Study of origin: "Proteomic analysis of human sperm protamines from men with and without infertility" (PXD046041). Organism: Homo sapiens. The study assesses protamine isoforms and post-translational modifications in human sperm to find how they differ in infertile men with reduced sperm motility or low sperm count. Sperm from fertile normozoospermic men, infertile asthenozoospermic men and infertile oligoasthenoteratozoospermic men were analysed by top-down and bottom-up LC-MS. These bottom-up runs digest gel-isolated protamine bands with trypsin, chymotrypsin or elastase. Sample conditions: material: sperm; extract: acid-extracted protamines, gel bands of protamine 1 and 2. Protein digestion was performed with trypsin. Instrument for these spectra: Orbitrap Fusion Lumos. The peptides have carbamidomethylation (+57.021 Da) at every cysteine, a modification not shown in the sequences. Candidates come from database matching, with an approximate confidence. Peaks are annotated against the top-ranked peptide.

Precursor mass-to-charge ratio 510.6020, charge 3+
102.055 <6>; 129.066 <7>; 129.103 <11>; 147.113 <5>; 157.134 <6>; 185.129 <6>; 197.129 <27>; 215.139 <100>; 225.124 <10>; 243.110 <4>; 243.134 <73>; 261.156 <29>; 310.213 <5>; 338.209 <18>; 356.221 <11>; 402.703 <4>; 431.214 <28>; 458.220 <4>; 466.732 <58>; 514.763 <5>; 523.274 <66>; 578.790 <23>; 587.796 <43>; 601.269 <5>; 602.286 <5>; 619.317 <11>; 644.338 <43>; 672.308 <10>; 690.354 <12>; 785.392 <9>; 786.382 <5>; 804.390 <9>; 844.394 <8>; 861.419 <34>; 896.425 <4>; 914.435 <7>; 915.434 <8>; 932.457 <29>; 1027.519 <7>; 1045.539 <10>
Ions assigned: 147.11 y1 +K, 261.16 y2 +N, 619.32 y5 +SRD, 690.35 y6 +A, 402.70 y7 2+ +N, 861.42 y8 +G, 431.21 y8 2+, 932.46 y9 +A, 466.73 y9 2+, 1045.54 y10 +L, 523.27 y10 2+, 587.80 y11 2+ +E, 644.34 y12 2+ +L, 243.13 b2 +EI, 356.22 b3 +L, 129.10 y1-H2O, 602.29 y5-NH3, 786.38 y7-H2O, 844.39 y8-NH3, 915.43 y9-NH3, 458.22 y9-NH3 2+, 514.76 y10-NH3 2+, 578.79 y11-H2O 2+, 225.12 b2-H2O, 338.21 b3-H2O, 102.06 a1, 215.14 a2, 129.07 int. AG, 157.13 int. LA-CO, 185.13 int. LA, 243.11 int. AGN
Top candidate: EILELAGNASRDNK (99%)
Modified residues: none
Calculated mass: 1528.7845 Da
Precursor error: -0.2 ppm
Share of listed intensity explained: 89%
Bond coverage: 10 of 13
Source protein: Histone H2A type 1-A (H2AC1, Q96QV6)
Protein positions: 62-75
Neutral mass: 1528.784 Da
Peptide ends: one end was not made by the enzyme